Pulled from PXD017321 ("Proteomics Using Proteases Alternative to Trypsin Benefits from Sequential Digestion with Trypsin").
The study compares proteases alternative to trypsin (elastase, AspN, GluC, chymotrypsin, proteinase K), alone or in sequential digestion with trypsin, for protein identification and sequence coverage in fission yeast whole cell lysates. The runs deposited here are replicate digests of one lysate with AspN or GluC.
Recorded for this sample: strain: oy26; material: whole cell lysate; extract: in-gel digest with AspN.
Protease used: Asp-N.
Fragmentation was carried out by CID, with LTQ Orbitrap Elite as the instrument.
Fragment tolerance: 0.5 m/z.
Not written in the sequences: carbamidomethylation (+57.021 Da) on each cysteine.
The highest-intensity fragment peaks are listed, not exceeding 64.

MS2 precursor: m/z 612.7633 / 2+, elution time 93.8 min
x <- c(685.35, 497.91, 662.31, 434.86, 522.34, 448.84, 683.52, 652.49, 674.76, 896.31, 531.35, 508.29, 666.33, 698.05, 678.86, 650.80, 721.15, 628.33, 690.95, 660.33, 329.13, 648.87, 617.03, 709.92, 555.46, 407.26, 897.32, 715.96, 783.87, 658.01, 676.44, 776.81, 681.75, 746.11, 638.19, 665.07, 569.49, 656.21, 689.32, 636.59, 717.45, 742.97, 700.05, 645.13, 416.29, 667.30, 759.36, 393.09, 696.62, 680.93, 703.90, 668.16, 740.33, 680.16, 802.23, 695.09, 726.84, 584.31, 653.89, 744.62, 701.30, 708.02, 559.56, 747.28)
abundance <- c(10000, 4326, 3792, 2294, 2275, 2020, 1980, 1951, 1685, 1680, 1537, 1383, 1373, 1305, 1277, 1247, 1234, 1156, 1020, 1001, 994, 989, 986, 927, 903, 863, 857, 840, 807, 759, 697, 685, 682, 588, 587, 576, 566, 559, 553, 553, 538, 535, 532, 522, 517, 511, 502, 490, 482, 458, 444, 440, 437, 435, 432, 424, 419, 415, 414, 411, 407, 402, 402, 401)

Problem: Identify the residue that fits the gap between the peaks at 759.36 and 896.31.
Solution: The separation is 136.95, consistent with histidine (H) at residue mass 137.06.

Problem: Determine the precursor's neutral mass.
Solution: The expression (m/z − 1.00728) × 2 evaluates to 1223.512 Da.

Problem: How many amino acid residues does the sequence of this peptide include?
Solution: The peptide has 8 residues.

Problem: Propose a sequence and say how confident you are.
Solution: DDWRWHFY (0.99)

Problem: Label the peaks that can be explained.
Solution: 497.91 = y6++; 448.84 = b6++; 652.49 = y4; 896.31 = b6; 329.13 = y2; 555.46 = y7++; 897.32 = b6 isotope; 759.36 = b5

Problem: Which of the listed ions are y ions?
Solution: y2, y4, y6 and y7.